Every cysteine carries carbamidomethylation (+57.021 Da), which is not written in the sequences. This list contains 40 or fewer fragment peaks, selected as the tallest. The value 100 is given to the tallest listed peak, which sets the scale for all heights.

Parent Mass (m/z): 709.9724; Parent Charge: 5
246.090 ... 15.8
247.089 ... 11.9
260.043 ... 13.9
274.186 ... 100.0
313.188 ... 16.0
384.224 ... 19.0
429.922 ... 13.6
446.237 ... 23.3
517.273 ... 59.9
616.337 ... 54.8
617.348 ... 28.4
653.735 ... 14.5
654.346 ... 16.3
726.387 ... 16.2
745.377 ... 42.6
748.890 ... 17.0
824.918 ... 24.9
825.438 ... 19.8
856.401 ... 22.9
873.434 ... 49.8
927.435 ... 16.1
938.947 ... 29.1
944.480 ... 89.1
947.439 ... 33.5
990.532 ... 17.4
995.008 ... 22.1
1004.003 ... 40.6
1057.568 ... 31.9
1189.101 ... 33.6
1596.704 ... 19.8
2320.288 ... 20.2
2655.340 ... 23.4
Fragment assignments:
* 274.186 = y2+ +VR
* 446.237 = y4+ +GD
* 517.273 = y5+ +A
* 616.337 = y6+ +V
* 745.377 = y7+ +E
* 873.434 = y8+ +Q
* 944.480 = y9+ +A
* 1057.568 = y10+ +I
* 246.090 = b2+ +NM
* 1004.003 = b19++
* 856.401 = y8-NH3+
* 927.435 = y9-NH3+
* 938.947 = b18-NH3++
* 995.008 = b19-H2O++
* 313.188 = internal IAQ
Ranking: {"NMSVIAHVDHGKSTLTDSLVAAAGIIAQEVAGDVR": 0.90}
Mods: none | Backbone bonds with an ion: 10 of 34 | Source protein: Elongation factor 2 (LOS1, Q9ASR1) | Position in protein: 21-55 | Organism: Arabidopsis thaliana | Measured neutral mass: 3544.826 Da

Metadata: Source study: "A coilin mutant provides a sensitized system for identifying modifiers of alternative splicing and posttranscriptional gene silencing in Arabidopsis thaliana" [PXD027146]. The biological source of the sample is Arabidopsis thaliana. Recorded for this sample: strain: Col-0; material: seedlings; time: 2 weeks old. Digested with trypsin. Note that the data were acquired on Q Exactive with HCD fragmentation.